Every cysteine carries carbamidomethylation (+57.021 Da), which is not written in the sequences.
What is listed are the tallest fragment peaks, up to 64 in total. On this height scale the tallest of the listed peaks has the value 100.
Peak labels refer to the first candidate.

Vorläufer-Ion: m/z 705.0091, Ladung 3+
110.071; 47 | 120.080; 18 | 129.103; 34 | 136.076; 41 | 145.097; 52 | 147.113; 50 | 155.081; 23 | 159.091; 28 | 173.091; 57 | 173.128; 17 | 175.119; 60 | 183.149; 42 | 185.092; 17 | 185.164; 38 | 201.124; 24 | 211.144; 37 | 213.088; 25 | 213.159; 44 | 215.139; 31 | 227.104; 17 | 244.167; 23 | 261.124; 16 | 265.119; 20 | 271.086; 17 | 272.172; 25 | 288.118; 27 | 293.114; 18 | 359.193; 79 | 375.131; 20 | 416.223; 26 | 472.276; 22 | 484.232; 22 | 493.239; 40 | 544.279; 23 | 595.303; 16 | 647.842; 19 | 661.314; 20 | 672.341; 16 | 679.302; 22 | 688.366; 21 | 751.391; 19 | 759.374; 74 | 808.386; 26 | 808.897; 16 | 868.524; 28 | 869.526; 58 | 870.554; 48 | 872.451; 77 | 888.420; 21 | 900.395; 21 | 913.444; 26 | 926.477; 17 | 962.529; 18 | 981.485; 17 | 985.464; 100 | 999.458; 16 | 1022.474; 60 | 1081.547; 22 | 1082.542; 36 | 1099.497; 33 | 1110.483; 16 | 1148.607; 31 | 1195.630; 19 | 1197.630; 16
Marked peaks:
- y1 +K, 147.113
- y3 +PD, 359.193
- y4 +L, 472.276
- y13(2+), 808.386
- y15(2+) +PL, 913.444
- b2 +TA, 173.091
- b3 +D, 288.118
- y1-H2O, 129.103
- y9-NH3, 1081.547
- b2-H2O, 155.081
- a2, 145.097
- H immonium, 110.071
- F immonium, 120.080
- Y immonium, 136.076
Suggested sequence: TADPLCYGHTQFHLLPDK
Conf.: 90%
Elemental formula: C95H141N25O28S | Error: -2.1 ppm | Matched intensity: 26% | Backbone bonds with an ion: 6 of 17 | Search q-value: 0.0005 | Source protein: Large ribosomal subunit protein mL65 (MRPS30, P82924) | Residues: 284-301 | Taxon: Bos taurus | Neutral mass: 2112.005 Da

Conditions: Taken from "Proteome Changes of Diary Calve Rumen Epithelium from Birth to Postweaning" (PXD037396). Organism of origin: Bos taurus. Protease: trypsin. Data were collected with HCD fragmentation on Q Exactive HF.